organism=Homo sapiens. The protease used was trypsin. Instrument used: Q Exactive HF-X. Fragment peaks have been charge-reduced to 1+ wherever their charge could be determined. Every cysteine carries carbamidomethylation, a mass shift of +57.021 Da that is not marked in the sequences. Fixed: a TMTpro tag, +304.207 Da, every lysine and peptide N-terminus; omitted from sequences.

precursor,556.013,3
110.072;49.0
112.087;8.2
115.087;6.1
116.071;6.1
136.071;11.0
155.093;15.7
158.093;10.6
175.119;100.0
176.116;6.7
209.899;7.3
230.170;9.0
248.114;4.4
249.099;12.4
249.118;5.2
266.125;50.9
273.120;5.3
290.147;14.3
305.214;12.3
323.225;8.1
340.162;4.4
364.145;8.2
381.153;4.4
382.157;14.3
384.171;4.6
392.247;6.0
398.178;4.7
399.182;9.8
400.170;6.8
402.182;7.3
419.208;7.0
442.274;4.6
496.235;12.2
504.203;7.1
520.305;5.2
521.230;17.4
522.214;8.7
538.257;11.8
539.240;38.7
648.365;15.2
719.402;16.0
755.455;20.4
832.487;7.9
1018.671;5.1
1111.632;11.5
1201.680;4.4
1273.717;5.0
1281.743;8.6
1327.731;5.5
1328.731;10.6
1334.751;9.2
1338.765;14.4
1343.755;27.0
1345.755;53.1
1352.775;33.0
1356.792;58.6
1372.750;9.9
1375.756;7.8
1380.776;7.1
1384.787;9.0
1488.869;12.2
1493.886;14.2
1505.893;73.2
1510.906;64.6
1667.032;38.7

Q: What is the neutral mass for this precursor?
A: The calculation (m/z − 1.00728) × 3 returns 1665.017 Da.

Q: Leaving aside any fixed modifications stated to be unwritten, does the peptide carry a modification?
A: None to report.

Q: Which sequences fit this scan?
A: SQQALVQKR
Certainty: 99%

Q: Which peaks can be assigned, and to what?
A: y1 (175.119), y6 (1018.671), b1 (392.247), b2 (520.305), b3 (648.365), b4 (719.402), b5 (832.487), y1-NH3 (158.093), R-NH3 immonium (112.087), cleaved tag (305.214)

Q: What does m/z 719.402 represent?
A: m/z 719.402 = b4; the first 4 residues (SQQA), charge 1+.

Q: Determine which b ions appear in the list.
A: b1, b2, b3, b4 and b5.